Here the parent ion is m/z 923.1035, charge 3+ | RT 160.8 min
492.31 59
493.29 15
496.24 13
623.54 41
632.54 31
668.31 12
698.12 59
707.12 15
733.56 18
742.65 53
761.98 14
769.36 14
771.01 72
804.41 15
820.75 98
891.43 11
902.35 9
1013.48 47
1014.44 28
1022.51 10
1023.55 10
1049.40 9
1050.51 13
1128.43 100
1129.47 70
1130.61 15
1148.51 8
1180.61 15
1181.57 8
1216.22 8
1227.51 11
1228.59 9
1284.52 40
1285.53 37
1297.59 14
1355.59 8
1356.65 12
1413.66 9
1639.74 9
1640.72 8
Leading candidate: (tmt)-YVPGSASMGTTMAGVDPFTGN(deam)SAYR, very likely
Mods: a TMT 6/10/11-plex tag on the N-terminus and deamidation on N21
Formula: C117[13C]4H184N29[15N]O40S2
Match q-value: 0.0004
Source protein: Phospholipase A-2-activating protein (PLAA, Q9Y263)
Position in protein: 500-524
Precursor neutral mass: 2766.289 Da
Order not shown by the fragments: Y1-V2, P3-A6, G9-T10, T11-M12, P17-F18, G20-N21, S22-Y24
Fragment matches: 1128.43 y10, 820.75 b15^2+, 771.01 b14^2+, 1129.47 y10 isotope, 492.31 b2, 698.12 b12-H2O^2+, 742.65 b13^2+, 1013.48 y9, 1284.52 y12, 1285.53 y12 isotope, 1014.44 y9 isotope, 733.56 b13-H2O^2+ or b5, 493.29 b2 isotope, 707.12 b12^2+, 1180.61 b10, 804.41 b6, 769.36 y7, 1297.59 b24^2+, 761.98 b14-H2O^2+, 496.24 y4, 1050.51 b19^2+, 668.31 y6, 891.43 b7, 1227.51 y11, 1022.51 b8, 1228.59 y11 isotope, 1639.74 b15, 1640.72 b15 isotope, 1181.57 b10 isotope, 1355.59 y13

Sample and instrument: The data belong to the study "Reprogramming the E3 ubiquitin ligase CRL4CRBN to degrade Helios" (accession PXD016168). Species of origin: Homo sapiens. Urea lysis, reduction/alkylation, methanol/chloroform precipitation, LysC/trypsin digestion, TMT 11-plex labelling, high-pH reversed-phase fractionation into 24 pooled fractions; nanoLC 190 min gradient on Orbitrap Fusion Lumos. The sample: run type: fraction series; strain: Jurkat; material: cells; health: T-cell acute lymphoblastic leukemia cell line; time: 4 hours; tmt channels: vehicle (DMSO) x3, ALV1 1 µM, ALV2 1 µM; fraction: 3. Proteolysis was carried out with trypsin. Peptides were fragmented with CID and the spectra were recorded on Orbitrap Fusion Lumos. Low-resolution MS/MS; allow 0.5 m/z on fragment masses.